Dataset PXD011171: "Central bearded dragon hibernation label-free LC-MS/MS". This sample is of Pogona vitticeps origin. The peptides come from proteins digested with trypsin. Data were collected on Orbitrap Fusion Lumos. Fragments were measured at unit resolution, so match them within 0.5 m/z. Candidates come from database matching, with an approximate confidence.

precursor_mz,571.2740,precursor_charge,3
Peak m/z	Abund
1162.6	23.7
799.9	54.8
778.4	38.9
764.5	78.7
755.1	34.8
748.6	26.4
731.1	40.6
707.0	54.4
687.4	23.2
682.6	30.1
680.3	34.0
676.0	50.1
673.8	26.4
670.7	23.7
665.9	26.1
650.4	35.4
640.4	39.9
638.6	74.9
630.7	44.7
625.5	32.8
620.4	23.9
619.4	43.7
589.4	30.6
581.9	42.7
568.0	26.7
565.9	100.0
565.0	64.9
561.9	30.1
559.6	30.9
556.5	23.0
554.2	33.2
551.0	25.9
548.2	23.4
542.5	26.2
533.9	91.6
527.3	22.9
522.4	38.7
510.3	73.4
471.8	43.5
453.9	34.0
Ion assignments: 471.8 y12+++; 510.3 y13+++; 533.9 y14+++; 581.9 y10++; 589.4 b10++; 638.6 y11++; 650.4 y6; 687.4 b12-H2O++; 707.0 y12++; 764.5 y13++; 778.4 y7; 799.9 y14++; 1162.6 y10
Suggested sequence: LADHIC[+57.0215]SHQDTISSK [99%]
Modifications: carbamidomethylation on C6
Molecular formula: C70H114N22O26S
Calculated monoisotopic mass: 1710.7995 Da
Mass error: +0.4 ppm
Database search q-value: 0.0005
Protein match: Alpha-fetoprotein-like (LOC110089918, A0A6J0V7Y0)
Residues: 287-301
Species: Pogona vitticeps
Stretches of unproven order: C6-H8, T11-K15